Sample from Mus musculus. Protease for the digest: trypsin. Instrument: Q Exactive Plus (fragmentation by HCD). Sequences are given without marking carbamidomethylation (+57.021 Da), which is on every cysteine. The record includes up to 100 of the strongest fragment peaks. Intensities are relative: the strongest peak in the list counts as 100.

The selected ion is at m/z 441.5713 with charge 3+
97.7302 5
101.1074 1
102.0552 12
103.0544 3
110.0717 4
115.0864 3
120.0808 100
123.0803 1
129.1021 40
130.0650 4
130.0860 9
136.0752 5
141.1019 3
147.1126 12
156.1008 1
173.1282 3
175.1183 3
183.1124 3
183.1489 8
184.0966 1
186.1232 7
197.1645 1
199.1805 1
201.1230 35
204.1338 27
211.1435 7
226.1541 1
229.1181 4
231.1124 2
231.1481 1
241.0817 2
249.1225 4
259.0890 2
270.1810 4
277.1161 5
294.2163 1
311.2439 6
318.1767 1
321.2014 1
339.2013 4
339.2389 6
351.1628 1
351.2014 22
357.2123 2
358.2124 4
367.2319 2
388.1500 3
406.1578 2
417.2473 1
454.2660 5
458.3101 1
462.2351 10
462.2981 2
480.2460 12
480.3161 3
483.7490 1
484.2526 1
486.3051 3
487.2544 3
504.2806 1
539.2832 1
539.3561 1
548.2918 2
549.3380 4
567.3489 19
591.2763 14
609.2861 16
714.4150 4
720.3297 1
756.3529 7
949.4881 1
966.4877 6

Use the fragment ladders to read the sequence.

The precursor m/z of 441.5713 at charge 3+ translates to a neutral mass of 1321.692 Da.

With water plus a proton (19.018) as the starting point, the y ladder from the C-terminus reads:
y1 147.1126: +128.0948 = K
y2 204.1338: +57.0212 = G
y3 351.2014: +147.0676 = F
y4 480.2460: +129.0446 = E
y5 609.2861: +129.0401 = E
y6 756.3529: +147.0668 = F
y8 966.4877: +210.1348 = possibly L/I + P (order not shown)
From the final y ion to the whole peptide (MH+): 356.21 = unidentified residues

b ladder, starting at 1.007 for a proton, read from the N-terminus:
b2 229.1181: +228.1108 = possibly D + L/I, or E + V, or M + P (order not shown)
b3 357.2123: +128.0942 = K
b4 454.2660: +97.0537 = P
b5 567.3489: +113.0829 = L/I
b6 714.4150: +147.0661 = F

Combined: [228.1108]KPLFEEFGK. These steps give only the mass of each gap. Any L could be I.

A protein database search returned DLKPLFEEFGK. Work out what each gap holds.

DL accounts for the 228.1108 gap (calc. 228.111).
The whole peptide comes to 1321.692 Da, against 1321.692 measured.

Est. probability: 99%
Peak assignments: Imm-K = 101.1074, Imm-E = 102.0552, Imm-F = 120.0808, y1-H2O = 129.1021, y1-NH3 = 130.0860, y1 = 147.1126, internal-PL-CO = 183.1489, y2-H2O = 186.1232, a2 = 201.1230, y2 = 204.1338, internal-PL = 211.1435, internal-KP = 226.1541, b2 = 229.1181, internal-FE-CO = 249.1225, internal-FE = 277.1161, b3-H2O = 339.2013, internal-LKP = 339.2389, y3 = 351.2014, b3 = 357.2123, internal-PLF = 358.2124, internal-FEE-H2O = 388.1500, internal-FEE = 406.1578, b4 = 454.2660, y4-H2O = 462.2351, y4 = 480.2460, y8^2+ = 483.7490, y8^2+ iso1 = 484.2526, internal-KPLF = 486.3051, internal-PLFE = 487.2544, y9-NH3^2+ = 539.2832, a5 = 539.3561, b5-H2O = 549.3380, b5 = 567.3489, y5-H2O = 591.2763, y5 = 609.2861, b6 = 714.4150, y6 = 756.3529, y8 = 966.4877